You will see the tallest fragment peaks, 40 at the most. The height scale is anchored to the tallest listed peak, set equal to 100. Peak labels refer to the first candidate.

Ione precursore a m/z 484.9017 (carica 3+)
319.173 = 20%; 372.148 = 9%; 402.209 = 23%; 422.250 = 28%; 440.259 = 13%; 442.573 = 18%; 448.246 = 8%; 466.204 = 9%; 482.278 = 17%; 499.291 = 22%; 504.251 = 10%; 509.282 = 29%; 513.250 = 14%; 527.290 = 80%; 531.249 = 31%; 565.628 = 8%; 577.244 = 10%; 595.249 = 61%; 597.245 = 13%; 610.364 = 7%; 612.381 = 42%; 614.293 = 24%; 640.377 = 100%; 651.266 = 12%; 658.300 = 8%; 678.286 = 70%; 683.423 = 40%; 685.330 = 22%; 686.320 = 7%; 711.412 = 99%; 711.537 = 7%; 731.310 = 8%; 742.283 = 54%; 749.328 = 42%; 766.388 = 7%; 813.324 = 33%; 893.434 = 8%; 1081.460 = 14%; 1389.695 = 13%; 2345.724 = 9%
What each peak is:
m/z 319.173: y3
m/z 402.209: y4-64
m/z 422.250: b4-18
m/z 440.259: b4
m/z 466.204: y4
m/z 509.282: b5-18
m/z 527.290: b5
m/z 531.249: y5-64
m/z 577.244: y5-18
m/z 595.249: y5
m/z 612.381: a6
m/z 640.377: b6
m/z 678.286: y6-64
m/z 711.412: b7
m/z 742.283: y6
m/z 813.324: y7
Putative peptide: RPVSSIAM[Oxidation]EM[Oxidation]SGR, probability 0.99
PTMs: oxidation on M8 and oxidation on M10; Error: -1.9 ppm; Matched intensity: 67%; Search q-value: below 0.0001; Protein match: Mucin-21 (MUC21, Q5SSG8); Taxon: Homo sapiens

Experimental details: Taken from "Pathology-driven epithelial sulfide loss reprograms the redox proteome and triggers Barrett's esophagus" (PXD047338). Source species: Homo sapiens. The sample: material: esophageal biopsy. Digestion protease: trypsin. Measurements were performed with timsTOF Pro 2 as the instrument.